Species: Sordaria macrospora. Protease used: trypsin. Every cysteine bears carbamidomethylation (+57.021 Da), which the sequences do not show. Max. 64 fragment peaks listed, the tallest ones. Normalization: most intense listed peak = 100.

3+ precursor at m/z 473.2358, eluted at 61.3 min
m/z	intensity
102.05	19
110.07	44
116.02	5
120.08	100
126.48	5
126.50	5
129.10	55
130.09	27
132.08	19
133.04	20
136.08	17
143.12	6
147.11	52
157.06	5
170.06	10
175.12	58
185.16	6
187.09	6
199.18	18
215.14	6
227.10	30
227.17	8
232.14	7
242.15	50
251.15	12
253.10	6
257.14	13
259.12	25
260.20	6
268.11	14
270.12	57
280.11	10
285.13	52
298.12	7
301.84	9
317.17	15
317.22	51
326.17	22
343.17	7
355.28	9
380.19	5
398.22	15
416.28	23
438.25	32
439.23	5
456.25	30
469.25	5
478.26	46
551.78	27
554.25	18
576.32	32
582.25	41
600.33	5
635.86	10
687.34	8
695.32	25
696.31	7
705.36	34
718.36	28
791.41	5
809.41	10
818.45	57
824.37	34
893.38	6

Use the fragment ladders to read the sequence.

For precursor m/z 473.2358 and charge 3+: neutral mass 1416.686 Da.

y-ion series, C-terminus onward, starting at 19.018 (water plus a proton):
y1 147.11: +128.09 = K
y2 260.20: +113.09 = L/I
y3 317.22: +57.02 = G
y4 416.28: +99.06 = V
y5 576.32: +160.04 = C(+57.02)
y6 705.36: +129.04 = E
y7 818.45: +113.09 = L/I
How far from the last y ion to MH+? 599.24 = an unassigned stretch

So far the sequence reads [gap 599.24]LECVGLK, with masses in place of the unread parts. I and L are not distinguished.

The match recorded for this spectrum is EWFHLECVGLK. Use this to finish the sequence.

- EWFH: calculated 599.249, observed 599.24
Peptide mass: 1416.686 Da (calculated).

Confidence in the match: confident, 99%
What each peak is: imm(F) (120.08); y7 (818.45); y1-18 (129.10); internal FH (285.13); y1 (147.11); y3 (317.22); y8^2 (478.26); imm(H) (110.07); b4-18 (582.25); b6-18 (824.37); y6 (705.36); y5 (576.32); y1-17 (130.09); y9^2 (551.78); b5-18 (695.32); y4 (416.28); imm(C(cam)) (133.04); a1 (102.05); internal FHL (398.22); internal FH-28 (257.14); internal HL (251.15); y6-18 (687.34); b2-18 (298.12); y2 (260.20); y8-18^2 (469.25); internal HLE (380.19)